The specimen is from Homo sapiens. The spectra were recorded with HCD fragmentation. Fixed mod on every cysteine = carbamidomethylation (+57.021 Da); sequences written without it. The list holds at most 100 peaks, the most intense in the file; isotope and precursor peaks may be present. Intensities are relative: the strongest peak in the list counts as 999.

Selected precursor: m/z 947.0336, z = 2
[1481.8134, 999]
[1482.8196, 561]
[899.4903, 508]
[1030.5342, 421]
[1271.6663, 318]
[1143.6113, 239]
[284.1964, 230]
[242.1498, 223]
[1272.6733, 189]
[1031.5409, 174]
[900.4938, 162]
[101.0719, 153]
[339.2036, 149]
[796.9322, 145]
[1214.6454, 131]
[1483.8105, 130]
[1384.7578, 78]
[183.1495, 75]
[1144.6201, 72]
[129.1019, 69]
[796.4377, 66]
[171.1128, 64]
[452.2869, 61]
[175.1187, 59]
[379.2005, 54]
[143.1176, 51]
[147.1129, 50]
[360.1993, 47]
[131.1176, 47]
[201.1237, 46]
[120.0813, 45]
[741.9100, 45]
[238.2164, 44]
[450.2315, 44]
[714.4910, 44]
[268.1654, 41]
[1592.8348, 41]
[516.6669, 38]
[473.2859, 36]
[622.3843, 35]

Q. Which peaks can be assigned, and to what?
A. y14 = 1481.8134; y14 isotope = 1482.8196; y8 = 899.4903; y9 = 1030.5342; y12 = 1271.6663; y10 = 1143.6113; b3 = 284.1964; int. IQ = 242.1498; y12 isotope = 1272.6733; y9 isotope = 1031.5409; y8 isotope = 900.4938; imm Q = 101.0719; int. IQP = 339.2036; y15-NH3^2 = 796.9322; y11 = 1214.6454; y14 2nd isotope = 1483.8105; y13 = 1384.7578; y10 isotope = 1144.6201; y15-H2O^2 = 796.4377; b2 = 171.1128; int. LIQP = 452.2869; y1 = 175.1187; a2 = 143.1176; y3 = 360.1993; int. IS = 201.1237; int. PLG = 268.1654; y15-NH3 = 1592.8348; y4 = 473.2859; b6 = 622.3843

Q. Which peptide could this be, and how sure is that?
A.
#1 GLIQPLGAIMPISELQGR, secure, 99%

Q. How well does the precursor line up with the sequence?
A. Since the calculated m/z is 947.0350, the error works out to -1.4 ppm.

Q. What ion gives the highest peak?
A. It is y14 at m/z 1481.8134: the last 14 residues (PLGAIMPISELQGR), charge 1+.

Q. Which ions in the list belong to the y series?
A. y1, y3, y4, y8, y9, y10, y11, y12, y13 and y14.

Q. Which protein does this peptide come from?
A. Flavin-containing monooxygenase 5 (FMO5, P49326), residues 370 to 387.